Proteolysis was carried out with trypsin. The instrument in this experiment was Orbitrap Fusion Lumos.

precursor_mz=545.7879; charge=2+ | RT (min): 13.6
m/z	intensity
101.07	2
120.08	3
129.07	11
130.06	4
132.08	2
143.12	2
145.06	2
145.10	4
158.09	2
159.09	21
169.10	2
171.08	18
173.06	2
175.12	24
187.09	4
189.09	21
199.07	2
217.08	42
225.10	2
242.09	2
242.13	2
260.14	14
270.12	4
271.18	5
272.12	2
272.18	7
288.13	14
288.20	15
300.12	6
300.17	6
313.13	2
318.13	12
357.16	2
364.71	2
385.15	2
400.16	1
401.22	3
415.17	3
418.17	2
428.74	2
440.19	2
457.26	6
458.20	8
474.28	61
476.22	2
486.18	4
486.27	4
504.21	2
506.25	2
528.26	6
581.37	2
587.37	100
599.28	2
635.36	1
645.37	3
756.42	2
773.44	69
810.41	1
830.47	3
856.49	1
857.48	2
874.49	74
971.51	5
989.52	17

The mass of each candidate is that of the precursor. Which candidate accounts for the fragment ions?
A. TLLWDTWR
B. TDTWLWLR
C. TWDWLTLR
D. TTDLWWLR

Result: B, TDTWLWLR.

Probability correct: 0.99
What each peak is: y1 = 175.12, y2 = 288.20, y3 = 474.28, y4 = 587.37, y5 = 773.44, y6 = 874.49, y7 = 989.52, b2 = 217.08, b3 = 318.13, b4 = 504.21, y1-NH3 = 158.09, y2-NH3 = 271.18, y3-NH3 = 457.26, y5-NH3 = 756.42, y6-H2O++ = 428.74, y7-H2O = 971.51, b2-H2O = 199.07, b3-H2O = 300.12, b5-H2O = 599.28, a2 = 189.09, a4 = 476.22, int(TW-CO) = 260.14, int(TW-H2O) = 270.12, int(WL-CO) = 272.18, int(TW) = 288.13, int(WL) = 300.17, int(TWL) = 401.22, imm. W = 159.09